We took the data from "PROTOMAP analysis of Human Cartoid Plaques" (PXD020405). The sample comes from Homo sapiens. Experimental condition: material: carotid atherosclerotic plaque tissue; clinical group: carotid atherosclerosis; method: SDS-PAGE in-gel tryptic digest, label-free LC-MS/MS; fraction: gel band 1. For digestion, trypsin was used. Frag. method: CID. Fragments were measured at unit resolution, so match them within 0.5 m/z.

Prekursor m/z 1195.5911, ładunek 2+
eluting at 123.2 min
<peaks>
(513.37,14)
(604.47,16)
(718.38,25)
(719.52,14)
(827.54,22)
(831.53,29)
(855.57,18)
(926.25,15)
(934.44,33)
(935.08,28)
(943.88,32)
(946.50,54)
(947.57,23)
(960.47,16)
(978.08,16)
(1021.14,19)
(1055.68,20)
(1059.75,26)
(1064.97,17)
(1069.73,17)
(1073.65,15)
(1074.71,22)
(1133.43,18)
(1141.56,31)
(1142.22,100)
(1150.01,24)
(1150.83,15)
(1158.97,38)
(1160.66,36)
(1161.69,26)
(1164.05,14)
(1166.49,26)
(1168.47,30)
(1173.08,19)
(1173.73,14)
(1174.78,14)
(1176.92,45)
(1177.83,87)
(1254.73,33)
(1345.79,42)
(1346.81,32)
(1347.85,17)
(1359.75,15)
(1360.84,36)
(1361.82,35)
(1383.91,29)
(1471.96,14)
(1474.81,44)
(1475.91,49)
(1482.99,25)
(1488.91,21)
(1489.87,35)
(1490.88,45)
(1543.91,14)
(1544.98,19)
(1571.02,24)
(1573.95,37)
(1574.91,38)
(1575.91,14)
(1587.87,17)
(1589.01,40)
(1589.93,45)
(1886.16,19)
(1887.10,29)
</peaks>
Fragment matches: 604.47 [y5] | 831.53 [y7 +LN] | 946.50 [y8 +D] | 1059.75 [y9 +L] | 1160.66 [y10 +T] | 1345.79 [y12 +GQ] | 1474.81 [y13 +E] | 1573.95 [y14 +V] | 1887.10 [y17 +P(ox)TV] | 1074.71 [y20²⁺ +SSS] | 935.08 [y17-H2O²⁺] | 718.38 [b7 or y6] | 947.57 [y8 iso1] | 1161.69 [y10 iso1] | 1346.81 [y12 iso1] | 1475.91 [y13 iso1] | 1574.91 [y14 iso1]
Peptide: IESSSP(ox)TVVEGQTLDLNC(cam)VVAR [0.65]